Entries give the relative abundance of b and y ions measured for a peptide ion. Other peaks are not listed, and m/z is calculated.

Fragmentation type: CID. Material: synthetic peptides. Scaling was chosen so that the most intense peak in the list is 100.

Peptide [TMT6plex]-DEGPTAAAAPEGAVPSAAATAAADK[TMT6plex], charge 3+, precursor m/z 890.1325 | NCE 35
376.276[50] <y1>
474.240[6] <b2>
491.303[56] <y2>
531.261[6] <b3>
562.340[50] <y3>
601.833[28] <y11(2+)>
628.314[11] <b4>
633.377[72] <y4>
651.367[17] <y12(2+)>
686.885[6] <y13(2+)>
704.414[39] <y5>
715.396[6] <y14(2+)>
729.362[17] <b5>
800.399[22] <b6>
805.462[22] <y6>
828.444[17] <y16(2+)>
863.962[39] <y17(2+)>
871.436[78] <b7>
876.499[28] <y7>
942.473[28] <b8>
947.536[17] <y8>
970.518[11] <y20(2+)>
1013.510[100] <b9>
1018.573[39] <y9>
1021.042[6] <y21(2+)>
1069.568[11] <y22(2+)>
1105.605[17] <y10>
1162.600[6] <y24(2+)>
1202.658[100] <y11>
1239.605[6] <b11>
1367.664[11] <b13>
1466.732[50] <b14>

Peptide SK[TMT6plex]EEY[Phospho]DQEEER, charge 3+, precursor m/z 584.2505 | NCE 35
175.119[10] <y1>
217.106[2] <y3(2+)>
223.152[1] <b2(2+)>
287.674[2] <b3(2+)>
304.162[30] <y2>
352.195[5] <b4(2+)>
403.170[5] <y6(2+)>
433.204[23] <y3>
445.297[15] <b2>
473.710[17] <b5(2+)>
524.685[13] <y7(2+)>
531.223[85] <b6(2+)>
562.247[100] <y4>
574.340[21] <b3>
589.206[1] <y8(2+)>
595.252[7] <b7(2+)>
653.727[6] <y9(2+)>
659.774[11] <b8(2+)>
690.305[28] <y5>
703.382[7] <b4>
724.295[25] <b9(2+)>
788.816[16] <b10(2+)>
805.332[16] <y6>
832.356[2] <y10(2+)>
946.412[4] <b5>
1048.362[7] <y7>
1061.439[2] <b6>
1177.405[2] <y8>

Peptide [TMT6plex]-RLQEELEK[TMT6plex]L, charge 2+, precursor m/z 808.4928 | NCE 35
386.271[23] <b1>
443.253[3] <b5(2+)>
489.360[93] <y2>
499.355[9] <b2>
499.795[3] <b6(2+)>
564.317[6] <b7(2+)>
615.861[3] <y8(2+)>
618.402[21] <y3>
627.414[13] <b3>
731.486[100] <y4>
742.945[87] <b8(2+)>
756.457[63] <b4>
860.529[54] <y5>
885.499[56] <b5>
989.572[10] <y6>
998.583[16] <b6>
1117.630[11] <y7>
1127.626[87] <b7>
1230.714[43] <y8>